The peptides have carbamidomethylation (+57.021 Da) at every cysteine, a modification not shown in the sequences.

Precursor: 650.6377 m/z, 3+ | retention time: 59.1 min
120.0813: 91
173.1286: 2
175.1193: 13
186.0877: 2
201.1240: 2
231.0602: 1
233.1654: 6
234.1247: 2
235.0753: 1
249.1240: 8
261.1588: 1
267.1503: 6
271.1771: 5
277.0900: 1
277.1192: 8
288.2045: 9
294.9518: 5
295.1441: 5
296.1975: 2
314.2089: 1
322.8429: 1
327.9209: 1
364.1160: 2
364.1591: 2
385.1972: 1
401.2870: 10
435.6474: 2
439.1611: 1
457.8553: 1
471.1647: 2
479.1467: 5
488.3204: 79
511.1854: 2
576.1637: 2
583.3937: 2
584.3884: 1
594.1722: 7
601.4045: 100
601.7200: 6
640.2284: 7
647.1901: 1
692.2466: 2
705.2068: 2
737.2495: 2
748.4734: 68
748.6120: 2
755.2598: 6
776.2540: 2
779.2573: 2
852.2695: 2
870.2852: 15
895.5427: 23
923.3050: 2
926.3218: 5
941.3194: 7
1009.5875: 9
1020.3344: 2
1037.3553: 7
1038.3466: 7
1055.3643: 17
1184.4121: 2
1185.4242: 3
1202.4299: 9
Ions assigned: imm F = 120.0813, LS-CO internal = 173.1286, y1 = 175.1193, AN internal = 186.0877, LS internal = 201.1240, DD internal = 231.0602, FL-CO internal = 233.1654, SM[Oxidation] internal = 235.0753, a2 = 249.1240, FL internal = 261.1588, FF-CO internal = 267.1503, y2-NH3 = 271.1771, b2 = 277.1192, y2 = 288.2045, FF internal = 295.1441, LSL-H2O internal = 296.1975, LSL internal = 314.2089, ESM[Oxidation] internal = 364.1160, y3 = 401.2870, SM[Oxidation]ED internal = 479.1467, y4 = 488.3204, b4 = 511.1854, y5-H2O = 583.3937, y5 = 601.4045, b5 = 640.2284, b6-H2O = 737.2495, y6 = 748.4734, b6 = 755.2598, b7-H2O = 852.2695, b7 = 870.2852, y7 = 895.5427, b8-H2O = 923.3050, b8 = 941.3194, y8 = 1009.5875, b9-H2O = 1037.3553, b9-NH3 = 1038.3466, b9 = 1055.3643, b10-H2O = 1184.4121, b10-H2O isotope = 1185.4242, b10 = 1202.4299
Best match: FESM[Oxidation]EDDANFFLSLIR
Probability correct: 99%
Not ruled out: none
Precursor error: +1.8 ppm; Intensity explained: 91%; Taxon: Homo sapiens; Observed mass: 1948.891 Da; Order not fixed by the main ion series: F1-E2, S3-M4

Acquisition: Source organism: Homo sapiens. Protease for the digest: trypsin. Peptide fragmentation: HCD.